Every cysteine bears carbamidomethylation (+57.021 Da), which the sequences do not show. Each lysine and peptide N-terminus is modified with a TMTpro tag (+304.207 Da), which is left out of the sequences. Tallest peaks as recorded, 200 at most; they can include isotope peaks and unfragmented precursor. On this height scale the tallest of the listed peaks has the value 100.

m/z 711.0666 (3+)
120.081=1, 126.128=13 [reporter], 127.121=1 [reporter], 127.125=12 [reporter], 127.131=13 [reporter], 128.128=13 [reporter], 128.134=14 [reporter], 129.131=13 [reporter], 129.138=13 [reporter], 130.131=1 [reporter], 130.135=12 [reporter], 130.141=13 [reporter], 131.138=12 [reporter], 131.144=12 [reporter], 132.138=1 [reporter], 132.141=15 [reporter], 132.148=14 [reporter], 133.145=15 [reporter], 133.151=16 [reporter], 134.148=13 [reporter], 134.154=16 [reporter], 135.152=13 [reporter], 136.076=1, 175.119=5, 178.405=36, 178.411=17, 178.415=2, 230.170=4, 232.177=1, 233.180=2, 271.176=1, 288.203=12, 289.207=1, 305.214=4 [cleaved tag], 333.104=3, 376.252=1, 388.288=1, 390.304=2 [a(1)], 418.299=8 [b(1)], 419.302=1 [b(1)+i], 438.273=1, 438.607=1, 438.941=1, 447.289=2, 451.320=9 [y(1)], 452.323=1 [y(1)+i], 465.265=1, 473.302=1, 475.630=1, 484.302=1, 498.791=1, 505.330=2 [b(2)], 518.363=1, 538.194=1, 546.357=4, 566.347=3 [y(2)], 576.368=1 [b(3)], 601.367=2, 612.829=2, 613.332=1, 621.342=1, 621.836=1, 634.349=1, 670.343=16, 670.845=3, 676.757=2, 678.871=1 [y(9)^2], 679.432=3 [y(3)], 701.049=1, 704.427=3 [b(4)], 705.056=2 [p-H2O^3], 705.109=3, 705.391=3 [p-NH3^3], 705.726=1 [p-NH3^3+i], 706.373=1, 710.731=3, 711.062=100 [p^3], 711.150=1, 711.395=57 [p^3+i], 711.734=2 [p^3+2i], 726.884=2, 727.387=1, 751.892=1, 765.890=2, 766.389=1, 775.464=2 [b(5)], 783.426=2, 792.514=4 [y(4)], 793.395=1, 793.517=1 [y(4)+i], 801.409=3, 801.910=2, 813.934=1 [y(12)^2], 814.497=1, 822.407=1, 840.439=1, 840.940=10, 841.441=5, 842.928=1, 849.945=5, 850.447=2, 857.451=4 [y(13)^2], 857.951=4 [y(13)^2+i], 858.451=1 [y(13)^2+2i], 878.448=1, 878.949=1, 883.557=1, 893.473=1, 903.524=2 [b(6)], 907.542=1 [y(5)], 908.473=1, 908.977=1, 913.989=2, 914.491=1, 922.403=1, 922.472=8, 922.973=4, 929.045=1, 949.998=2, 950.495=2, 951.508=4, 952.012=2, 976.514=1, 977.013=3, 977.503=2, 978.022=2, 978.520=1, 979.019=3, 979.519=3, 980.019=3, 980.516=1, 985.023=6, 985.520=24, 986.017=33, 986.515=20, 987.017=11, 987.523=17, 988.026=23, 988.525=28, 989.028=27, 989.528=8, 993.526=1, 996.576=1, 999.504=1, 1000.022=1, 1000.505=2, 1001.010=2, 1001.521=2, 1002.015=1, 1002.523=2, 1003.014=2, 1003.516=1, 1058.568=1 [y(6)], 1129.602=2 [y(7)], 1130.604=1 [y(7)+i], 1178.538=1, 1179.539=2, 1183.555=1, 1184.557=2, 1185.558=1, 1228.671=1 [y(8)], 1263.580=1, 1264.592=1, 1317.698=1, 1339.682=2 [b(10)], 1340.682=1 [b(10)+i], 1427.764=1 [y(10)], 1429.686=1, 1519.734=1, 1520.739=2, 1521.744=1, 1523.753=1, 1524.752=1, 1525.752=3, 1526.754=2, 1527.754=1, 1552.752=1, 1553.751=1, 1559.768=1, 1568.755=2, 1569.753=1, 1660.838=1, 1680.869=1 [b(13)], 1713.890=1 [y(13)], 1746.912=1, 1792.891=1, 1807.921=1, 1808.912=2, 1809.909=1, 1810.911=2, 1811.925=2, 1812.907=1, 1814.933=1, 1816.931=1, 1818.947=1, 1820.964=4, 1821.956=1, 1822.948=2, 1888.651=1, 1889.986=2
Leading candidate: LSAQAQVAEDILDK with a sodium ion in place of a proton (+21.982 Da); the site is not settled (90%)
Precursor neutral mass: 2130.178 Da

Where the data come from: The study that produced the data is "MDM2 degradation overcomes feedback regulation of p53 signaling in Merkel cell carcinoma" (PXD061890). Sample source (organism): Homo sapiens. Proteolysis was carried out with trypsin. Acquired on Orbitrap Fusion Lumos with HCD.